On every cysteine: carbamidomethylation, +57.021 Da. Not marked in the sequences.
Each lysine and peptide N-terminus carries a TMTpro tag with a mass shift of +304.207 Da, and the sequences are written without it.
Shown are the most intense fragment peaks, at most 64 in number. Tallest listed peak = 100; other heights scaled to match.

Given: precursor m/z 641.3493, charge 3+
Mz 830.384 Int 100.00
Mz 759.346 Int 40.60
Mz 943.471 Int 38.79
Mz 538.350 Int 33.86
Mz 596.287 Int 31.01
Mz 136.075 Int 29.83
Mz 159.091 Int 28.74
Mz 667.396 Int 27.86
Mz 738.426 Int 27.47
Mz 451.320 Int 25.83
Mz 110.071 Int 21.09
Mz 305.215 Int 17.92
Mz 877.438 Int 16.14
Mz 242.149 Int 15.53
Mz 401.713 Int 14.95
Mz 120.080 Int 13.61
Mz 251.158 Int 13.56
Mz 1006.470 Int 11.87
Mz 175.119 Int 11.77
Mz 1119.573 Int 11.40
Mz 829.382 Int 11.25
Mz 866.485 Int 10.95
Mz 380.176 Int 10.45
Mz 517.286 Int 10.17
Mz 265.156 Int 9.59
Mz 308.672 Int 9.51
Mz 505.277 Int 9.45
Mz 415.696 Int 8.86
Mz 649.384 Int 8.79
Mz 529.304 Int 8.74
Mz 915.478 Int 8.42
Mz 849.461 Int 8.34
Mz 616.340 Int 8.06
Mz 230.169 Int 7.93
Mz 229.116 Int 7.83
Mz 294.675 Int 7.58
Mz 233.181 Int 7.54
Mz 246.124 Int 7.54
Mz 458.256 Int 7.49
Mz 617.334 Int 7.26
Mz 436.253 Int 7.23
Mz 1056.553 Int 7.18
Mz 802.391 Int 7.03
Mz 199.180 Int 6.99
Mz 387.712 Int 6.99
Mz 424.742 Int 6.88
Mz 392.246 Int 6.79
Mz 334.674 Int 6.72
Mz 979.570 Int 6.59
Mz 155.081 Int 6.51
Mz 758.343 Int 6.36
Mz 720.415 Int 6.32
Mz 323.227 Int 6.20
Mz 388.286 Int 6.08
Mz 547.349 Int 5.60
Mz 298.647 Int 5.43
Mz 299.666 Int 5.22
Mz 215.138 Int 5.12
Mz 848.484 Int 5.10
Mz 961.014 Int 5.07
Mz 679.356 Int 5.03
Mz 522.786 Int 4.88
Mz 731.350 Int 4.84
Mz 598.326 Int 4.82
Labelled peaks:
136.075	immonium Y
242.149	internal-IQ
305.215	whole tag
424.742	y5-H2O²⁺
436.253	b1
451.320	y1
538.350	y2
596.287	b2
649.384	y3-H2O
667.396	y3
720.415	y4-H2O
731.350	a3
738.426	y4
759.346	b3
802.391	a4
830.384	b4
848.484	y5-H2O
849.461	y5-NH3
866.485	y5
915.478	a5
943.471	b5
979.570	y6
1056.553	b6
Ranking: {"MCYAIIQAESK": "99%"}
Calculated monoisotopic mass: 1921.0298 Da
Mass error: -2.0 ppm
Share of listed intensity explained: 56%
Cleavages seen: 10 of 10
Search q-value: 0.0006
Residues whose order the peaks leave open: none

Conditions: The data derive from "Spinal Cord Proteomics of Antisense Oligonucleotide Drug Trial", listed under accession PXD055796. The sample material stems from Homo sapiens. Sample details: run type: fraction series; material: spinal cord tissue; extract: high-pH reversed-phase peptide fraction; fraction: 06. The proteins had been digested by trypsin. Data were collected with HCD fragmentation on Orbitrap Astral.